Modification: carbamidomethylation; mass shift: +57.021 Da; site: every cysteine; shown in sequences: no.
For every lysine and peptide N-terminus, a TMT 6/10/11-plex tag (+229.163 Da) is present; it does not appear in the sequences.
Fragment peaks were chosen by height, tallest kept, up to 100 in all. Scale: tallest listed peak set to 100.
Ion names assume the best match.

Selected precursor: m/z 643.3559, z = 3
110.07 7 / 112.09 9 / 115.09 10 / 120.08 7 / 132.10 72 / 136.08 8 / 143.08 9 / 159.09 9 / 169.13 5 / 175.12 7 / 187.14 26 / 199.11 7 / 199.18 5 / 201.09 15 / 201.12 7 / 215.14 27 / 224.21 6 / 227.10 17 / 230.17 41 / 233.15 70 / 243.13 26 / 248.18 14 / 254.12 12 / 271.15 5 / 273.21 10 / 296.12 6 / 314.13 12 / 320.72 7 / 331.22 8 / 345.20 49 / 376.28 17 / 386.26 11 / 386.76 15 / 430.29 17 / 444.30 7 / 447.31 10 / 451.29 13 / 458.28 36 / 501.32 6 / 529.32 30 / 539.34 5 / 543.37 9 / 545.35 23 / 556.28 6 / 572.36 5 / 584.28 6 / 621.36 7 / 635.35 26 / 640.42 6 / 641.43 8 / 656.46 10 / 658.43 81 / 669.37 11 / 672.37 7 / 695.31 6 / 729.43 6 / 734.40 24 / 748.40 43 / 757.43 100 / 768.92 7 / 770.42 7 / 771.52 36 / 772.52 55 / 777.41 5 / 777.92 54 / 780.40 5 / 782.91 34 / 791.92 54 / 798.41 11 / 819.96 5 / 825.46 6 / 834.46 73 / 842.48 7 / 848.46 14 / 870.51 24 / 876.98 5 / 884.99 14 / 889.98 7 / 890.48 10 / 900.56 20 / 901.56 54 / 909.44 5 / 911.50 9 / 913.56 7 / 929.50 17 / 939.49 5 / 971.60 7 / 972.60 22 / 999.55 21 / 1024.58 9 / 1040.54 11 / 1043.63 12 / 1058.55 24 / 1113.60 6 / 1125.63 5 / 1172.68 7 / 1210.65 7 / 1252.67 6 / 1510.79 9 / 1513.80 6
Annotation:
- y1, 132.10
- y2, 233.15
- y8, 929.50
- y9, 1058.55
- b1, 345.20
- b2, 458.28
- b3, 529.32
- b5, 757.43
- b6, 870.51
- b7, 999.55
- b8, 1113.60
- b9^2, 635.35
- b11^2, 748.40
- b12^2, 791.92
- b13^2, 848.46
- y2-H2O, 215.14
- y8-H2O, 911.50
- y9-H2O, 1040.54
- b9-NH3, 1252.67
- b12-H2O^2, 782.91
- b14-H2O^2, 889.98
- a2, 430.29
- a3, 501.32
- a5, 729.43
- internal-PE-CO, 199.11
- internal-SL, 201.12
- internal-PE, 227.10
- internal-IE, 243.13
- internal-NR, 271.15
- internal-PES-H2O, 296.12
- internal-PES, 314.13
- R-NH3 immonium, 112.09
- intact tag, 230.17
- b14-H2O^2 M+1, 890.48
Best hit: DLADLIENRPESLTL 0.99
Modifications: only the fixed ones | Elemental formula: C81[13C]4H143N20[15N]O29 | Cleavages seen: 12 of 14 | Neutral mass: 1927.046 Da | Residues whose order the peaks leave open: D4-L5, P10-E11

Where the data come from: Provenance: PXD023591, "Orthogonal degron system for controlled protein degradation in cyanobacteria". The sample material stems from Synechococcus elongatus PCC 7942 = FACHB-805. Recorded for this sample: strain: PCC 7942; method: TMT labelling, nanoLC-MS/MS Q Exactive HF-X, HCD DDA; mixed conditions: uninduced, 2 h induced, 4 h induced degron system (3 replicates each). enzyme=trypsin.